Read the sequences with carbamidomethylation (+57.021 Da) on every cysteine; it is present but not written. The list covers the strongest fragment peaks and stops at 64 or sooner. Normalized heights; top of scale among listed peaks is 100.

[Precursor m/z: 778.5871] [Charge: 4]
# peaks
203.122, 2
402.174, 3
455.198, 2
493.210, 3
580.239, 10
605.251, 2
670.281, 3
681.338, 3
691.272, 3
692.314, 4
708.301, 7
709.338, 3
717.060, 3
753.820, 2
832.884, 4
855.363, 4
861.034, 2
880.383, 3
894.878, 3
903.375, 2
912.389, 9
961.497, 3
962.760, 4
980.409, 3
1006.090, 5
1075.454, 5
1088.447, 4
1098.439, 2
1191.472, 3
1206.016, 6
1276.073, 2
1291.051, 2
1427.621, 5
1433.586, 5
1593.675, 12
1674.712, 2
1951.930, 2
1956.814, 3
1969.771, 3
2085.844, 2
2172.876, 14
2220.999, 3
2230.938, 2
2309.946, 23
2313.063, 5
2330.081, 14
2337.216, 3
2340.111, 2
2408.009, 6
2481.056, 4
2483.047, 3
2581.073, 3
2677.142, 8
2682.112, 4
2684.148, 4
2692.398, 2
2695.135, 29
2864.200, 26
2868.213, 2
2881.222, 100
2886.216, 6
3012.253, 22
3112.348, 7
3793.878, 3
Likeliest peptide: VMWNTAVHSEFMHDHVDYGFQSCEGK
How sure: very strong, 99%
Modifications: only the fixed ones | Formula: C136H191N37O42S3 | Theoretical neutral mass: 3110.3109 Da | Mass error: +2.7 ppm | Explained intensity: 63% | Bonds covered: 14 of 25 | Source protein: Glutathione reductase, mitochondrial (Gsr, P47791) | Protein positions: 90-115 | Species: Mus musculus | Residues the ladder does not order: T5-V7, F11-D17, C23-K26
Annotation: a2 (203.122), y4 (493.210), y5 (580.239), y6-NH3 (691.272), y6 (708.301), y25^4+ (753.820), y7 (855.363), y22^3+ (861.034), b15-NH3^2+ (903.375), y8 (912.389), y9 (1075.454), y22^2+ (1291.051), y16 (1956.814), y17 (2085.844), y18 (2172.876), y19 (2309.946), y22 (2581.073), y23-H2O (2677.142), y23 (2695.135), y24-NH3 (2864.200), y24 (2881.222), y25 (3012.253)

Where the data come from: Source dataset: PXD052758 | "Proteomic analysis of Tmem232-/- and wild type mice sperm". The sample is from Mus musculus. Recorded for this sample: material: sperm from caudal epididymis; time: 8 weeks old; multiplexed genotypes: Tmem232 knockout and wild type. For digestion, trypsin was used. Instrument = timsTOF Pro. Where isotope peaks gave a fragment's charge, it was converted to its singly charged m/z.